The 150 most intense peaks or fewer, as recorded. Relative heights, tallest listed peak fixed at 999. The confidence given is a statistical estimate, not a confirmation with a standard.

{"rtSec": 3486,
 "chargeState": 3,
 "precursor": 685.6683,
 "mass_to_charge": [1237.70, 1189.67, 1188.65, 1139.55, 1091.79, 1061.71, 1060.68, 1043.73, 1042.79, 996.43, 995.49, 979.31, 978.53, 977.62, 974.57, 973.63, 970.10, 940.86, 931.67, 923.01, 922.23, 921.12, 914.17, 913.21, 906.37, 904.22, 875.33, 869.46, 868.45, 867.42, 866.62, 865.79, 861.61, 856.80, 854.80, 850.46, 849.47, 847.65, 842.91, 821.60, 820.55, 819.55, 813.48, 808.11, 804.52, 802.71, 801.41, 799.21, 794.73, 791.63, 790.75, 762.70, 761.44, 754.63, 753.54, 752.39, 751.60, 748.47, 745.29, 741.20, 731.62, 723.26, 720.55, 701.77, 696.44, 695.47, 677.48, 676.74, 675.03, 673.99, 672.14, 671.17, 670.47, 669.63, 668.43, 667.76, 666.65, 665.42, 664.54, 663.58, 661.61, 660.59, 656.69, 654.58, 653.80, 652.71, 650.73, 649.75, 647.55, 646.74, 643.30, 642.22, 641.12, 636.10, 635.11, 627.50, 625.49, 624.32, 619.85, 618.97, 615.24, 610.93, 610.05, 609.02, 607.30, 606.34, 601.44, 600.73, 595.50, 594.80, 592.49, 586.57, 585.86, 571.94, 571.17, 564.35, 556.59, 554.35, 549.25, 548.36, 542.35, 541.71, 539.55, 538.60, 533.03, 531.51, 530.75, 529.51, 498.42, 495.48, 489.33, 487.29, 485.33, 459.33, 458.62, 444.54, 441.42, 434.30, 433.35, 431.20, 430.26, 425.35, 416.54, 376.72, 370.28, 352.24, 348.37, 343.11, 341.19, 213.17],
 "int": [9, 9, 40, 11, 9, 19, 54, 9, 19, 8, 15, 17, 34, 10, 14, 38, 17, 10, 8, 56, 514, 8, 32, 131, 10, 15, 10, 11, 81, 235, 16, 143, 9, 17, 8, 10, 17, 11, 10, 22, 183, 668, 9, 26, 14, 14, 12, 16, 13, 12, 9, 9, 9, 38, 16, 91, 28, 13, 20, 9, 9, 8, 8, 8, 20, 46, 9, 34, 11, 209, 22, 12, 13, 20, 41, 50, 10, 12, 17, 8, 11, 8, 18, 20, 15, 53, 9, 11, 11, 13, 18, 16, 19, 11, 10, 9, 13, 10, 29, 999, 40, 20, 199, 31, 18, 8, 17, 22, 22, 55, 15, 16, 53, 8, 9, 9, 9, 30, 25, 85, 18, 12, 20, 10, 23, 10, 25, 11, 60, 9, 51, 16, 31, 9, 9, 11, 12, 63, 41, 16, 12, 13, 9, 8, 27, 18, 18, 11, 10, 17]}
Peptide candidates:
* VLLDLHGAPGSQN(+0.98)GFDNSGR [0.98]
Modified residues: deamidation on N13
Explained intensity: 66%
Bonds covered: 12 of 19
Observed mass: 2053.983 Da
Marked peaks: 433.35 is y4, 434.30 is y8++, 498.42 is y9++, 548.36 is y5, 549.25 is y5 iso1, 554.35 is b5, 585.86 is b12-H2O++, 610.05 is y12-H2O++, 618.97 is y12++, 673.99 is y14-H2O++, 695.47 is y6, 696.44 is y6 iso1, 751.60 is y15++, 752.39 is y7, 753.54 is y7 iso1, 754.63 is b15++, 808.11 is y16++, 819.55 is b8, 820.55 is b8 iso1, 865.79 is y17++, 867.42 is y8, 868.45 is y8 iso1, 922.23 is y18++, 973.63 is b10, 974.57 is b10 iso1, 1060.68 is b11, 1061.71 is b11 iso1, 1188.65 is b12, 1189.67 is b12 iso1

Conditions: Proteins were cut into peptides with trypsin. Tandem mass spectra were obtained on LTQ Orbitrap Elite by means of CID fragmentation. The fragment scans are low resolution (about ±0.5 m/z).